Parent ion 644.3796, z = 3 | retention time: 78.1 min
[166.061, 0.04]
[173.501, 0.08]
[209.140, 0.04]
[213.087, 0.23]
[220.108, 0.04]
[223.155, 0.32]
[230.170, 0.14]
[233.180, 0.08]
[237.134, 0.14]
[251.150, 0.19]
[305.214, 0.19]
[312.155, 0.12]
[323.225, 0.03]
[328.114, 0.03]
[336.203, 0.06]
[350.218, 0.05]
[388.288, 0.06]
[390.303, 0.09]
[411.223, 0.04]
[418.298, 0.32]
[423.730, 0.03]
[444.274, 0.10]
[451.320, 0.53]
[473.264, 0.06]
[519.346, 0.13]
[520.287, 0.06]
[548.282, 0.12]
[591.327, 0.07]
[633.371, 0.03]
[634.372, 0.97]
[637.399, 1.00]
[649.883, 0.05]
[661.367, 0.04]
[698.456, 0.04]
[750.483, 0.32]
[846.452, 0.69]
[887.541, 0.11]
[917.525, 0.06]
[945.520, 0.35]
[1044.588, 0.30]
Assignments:
- 451.32: y1
- 637.40: y2
- 750.48: y3
- 887.54: y4
- 444.27: y4++
- 418.30: b1
- 519.35: b2
- 634.37: b3
- 846.45: b5
- 945.52: b6
- 1044.59: b7
- 591.33: b8++
- 390.30: a1
- 917.53: a6
- 209.14: int(VH-CO)
- 213.09: int(DP)
- 223.16: int(HI-CO)
- 237.13: int(VH)
- 251.15: int(HI)
- 312.16: int(PDV)
- 328.11: int(DPD)
- 336.20: int(VVH)
- 350.22: int(VHI)
- 411.22: int(PDVV)
- 548.28: int(PDVVH)
- 661.37: int(PDVVHI)
- 305.21: whole tag
Top hit: (+304.21)-ITDPDVVHIWK(+304.21) (prob. 0.99)
PTMs: a TMTpro tag on the N-terminus and a TMTpro tag on K11; Calculated monoisotopic mass: 1930.1173 Da; Precursor error: -0.2 ppm; Share of listed intensity explained: 90%; Bond coverage: 9 of 10; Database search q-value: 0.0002; Measured neutral mass: 1930.117 Da

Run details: Organism: Rattus norvegicus. Sample details: material: whole brain. The protease used was trypsin. Instrument and fragmentation method: Orbitrap Fusion, HCD.